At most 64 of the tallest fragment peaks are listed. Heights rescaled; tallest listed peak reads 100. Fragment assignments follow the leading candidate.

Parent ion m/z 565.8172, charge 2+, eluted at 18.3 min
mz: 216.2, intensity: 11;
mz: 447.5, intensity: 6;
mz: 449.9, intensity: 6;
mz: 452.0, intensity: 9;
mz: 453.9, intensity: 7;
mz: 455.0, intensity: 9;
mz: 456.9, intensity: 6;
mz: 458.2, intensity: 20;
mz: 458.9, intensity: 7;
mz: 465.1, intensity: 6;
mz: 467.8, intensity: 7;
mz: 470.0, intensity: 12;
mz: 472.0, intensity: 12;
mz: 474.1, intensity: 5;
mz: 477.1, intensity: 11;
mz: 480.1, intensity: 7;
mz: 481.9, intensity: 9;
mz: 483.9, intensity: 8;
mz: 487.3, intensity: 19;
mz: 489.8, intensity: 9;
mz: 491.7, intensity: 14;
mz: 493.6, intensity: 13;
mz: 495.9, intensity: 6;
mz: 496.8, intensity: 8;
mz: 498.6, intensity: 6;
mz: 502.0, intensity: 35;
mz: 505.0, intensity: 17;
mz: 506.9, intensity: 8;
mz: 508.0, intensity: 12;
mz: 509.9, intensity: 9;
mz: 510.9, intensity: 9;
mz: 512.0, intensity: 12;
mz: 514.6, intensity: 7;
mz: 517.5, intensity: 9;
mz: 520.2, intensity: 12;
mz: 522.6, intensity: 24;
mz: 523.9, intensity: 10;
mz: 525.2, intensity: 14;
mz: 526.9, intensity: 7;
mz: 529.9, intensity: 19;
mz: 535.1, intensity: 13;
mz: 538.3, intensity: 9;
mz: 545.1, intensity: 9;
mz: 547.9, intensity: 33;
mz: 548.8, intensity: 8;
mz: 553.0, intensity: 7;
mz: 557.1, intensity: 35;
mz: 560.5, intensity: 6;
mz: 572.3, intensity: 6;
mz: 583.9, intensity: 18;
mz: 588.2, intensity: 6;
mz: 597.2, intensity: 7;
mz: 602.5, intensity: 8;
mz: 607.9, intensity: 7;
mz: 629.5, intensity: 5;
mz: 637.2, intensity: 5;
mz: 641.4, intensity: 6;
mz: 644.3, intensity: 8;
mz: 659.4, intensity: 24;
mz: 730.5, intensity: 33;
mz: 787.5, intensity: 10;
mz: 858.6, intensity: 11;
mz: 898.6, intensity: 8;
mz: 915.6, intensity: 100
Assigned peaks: 487.3 (y(4)), 602.5 (y(5)), 659.4 (y(6)), 730.5 (y(7)), 858.6 (y(8)), 915.6 (y(9)), 522.6 (y(10)(2+)), 216.2 (b(2)), 644.3 (b(7)), 641.4 (y(6)-H2O), 557.1 (p-H2O(2+))
Plausible peptides:
1) SKGQAGDALRK (99%)
Elemental formula: C46H83N17O16; Error: -0.5 ppm; Cleavages seen: 7 of 10; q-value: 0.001; Stretches of unproven order: A8-K11

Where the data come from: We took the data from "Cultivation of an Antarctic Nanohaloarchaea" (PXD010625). Recorded for this sample: run type: fraction series; organism: Candidatus Nanohaloarchaeum antarcticus with Halorubrum lacusprofundi (enrichment co-culture); material: cells (whole cell protein extract); extract: SDS-PAGE gel slice, in-gel trypsin digest; fraction: gel slice 175-315 kDa. enzyme=trypsin. Instrument used: Orbitrap Fusion Lumos. Fragment tolerance: 0.5 m/z.